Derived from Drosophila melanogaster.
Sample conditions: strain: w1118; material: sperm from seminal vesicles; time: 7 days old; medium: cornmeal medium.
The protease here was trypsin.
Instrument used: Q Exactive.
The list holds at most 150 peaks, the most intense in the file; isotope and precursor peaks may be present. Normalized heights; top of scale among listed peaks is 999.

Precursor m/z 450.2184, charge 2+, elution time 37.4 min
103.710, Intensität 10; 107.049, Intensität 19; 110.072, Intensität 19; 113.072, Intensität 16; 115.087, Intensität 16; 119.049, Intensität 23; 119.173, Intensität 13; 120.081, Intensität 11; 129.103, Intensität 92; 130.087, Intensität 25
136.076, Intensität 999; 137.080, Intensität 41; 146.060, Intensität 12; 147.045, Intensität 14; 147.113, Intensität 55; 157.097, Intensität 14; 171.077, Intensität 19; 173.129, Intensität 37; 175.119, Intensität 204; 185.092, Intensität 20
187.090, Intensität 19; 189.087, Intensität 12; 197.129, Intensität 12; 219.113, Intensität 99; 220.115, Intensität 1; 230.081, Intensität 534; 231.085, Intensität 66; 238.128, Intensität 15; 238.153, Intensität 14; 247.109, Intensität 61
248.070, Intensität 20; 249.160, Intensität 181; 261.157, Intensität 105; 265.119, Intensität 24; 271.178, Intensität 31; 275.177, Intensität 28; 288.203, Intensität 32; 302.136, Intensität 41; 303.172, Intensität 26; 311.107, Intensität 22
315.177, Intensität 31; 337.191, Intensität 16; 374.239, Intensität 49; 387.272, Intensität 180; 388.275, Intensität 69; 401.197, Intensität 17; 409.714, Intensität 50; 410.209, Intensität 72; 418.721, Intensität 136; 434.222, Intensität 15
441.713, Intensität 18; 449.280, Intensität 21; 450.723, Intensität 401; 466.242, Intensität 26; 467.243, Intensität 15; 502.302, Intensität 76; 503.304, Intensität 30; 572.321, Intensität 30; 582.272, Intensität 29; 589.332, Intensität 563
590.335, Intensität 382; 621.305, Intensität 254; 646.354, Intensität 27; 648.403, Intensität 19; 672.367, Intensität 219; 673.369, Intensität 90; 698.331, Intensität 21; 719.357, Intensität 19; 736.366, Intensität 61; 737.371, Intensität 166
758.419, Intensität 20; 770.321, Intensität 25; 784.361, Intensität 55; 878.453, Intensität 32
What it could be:
1. YM[Oxidation]SDVLR 0.99
Modifications: oxidation on M2
Molecular formula: C38H62N10O13S
Calculated monoisotopic mass: 898.4219 Da
Explained intensity: 50%
Bonds covered: 6 of 6
Protein match: AT30085p (Dmel\CG9254, Q9VJW8)
Residues: 298-304
Observed mass: 898.422 Da
Residues whose order the peaks leave open: none
Assignments: 136.076 Imm-Y, 137.080 Imm-Y+i, 175.119 y1, 247.109 b2-CH4SO, 271.178 y2-NH3, 288.203 y2, 302.136 int. SDV, 311.107 b2, 387.272 y3, 388.275 y3+i, 502.302 y4, 503.304 y4+i, 589.332 y5, 590.335 y5+i, 672.367 y6-CH4SO, 673.369 y6-CH4SO+i, 736.366 y6